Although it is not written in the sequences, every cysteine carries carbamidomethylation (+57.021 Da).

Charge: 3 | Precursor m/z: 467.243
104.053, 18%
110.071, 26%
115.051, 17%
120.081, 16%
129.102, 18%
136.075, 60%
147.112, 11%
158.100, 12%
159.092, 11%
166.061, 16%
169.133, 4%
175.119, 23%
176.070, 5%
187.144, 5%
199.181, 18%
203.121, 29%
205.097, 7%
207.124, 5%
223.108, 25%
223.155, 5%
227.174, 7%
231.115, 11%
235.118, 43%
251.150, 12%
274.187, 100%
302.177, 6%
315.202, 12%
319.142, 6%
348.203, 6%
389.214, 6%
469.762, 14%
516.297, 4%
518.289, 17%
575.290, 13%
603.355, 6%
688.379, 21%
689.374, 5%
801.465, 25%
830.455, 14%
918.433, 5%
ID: GGSYPHLLWDVR 99%
PTMs: none
Protein match: DDB1- and CUL4-associated factor 6 (DCAF6, Q58WW2)
Fragment ions: y1 = 175.119 | y2 = 274.187 | y3 = 389.214 | y4 = 575.290 | y5 = 688.379 | y6 = 801.465 | y7²⁺ = 469.762 | y8²⁺ = 518.289 | b2 = 115.051 | internal-LL-CO = 199.181 | internal-PH-CO = 207.124 | internal-HL-CO = 223.155 | internal-LL = 227.174 | internal-PH = 235.118 | internal-HL = 251.150 | internal-PHL = 348.203 | Imm-H = 110.071 | Imm-Y = 136.075 | Imm-W = 159.092

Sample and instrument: Taxonomy: Homo sapiens. The sample: material: cultured cells; fraction: HILIC fraction 9. Digestion enzyme: trypsin. For these spectra the fragmentation method was HCD.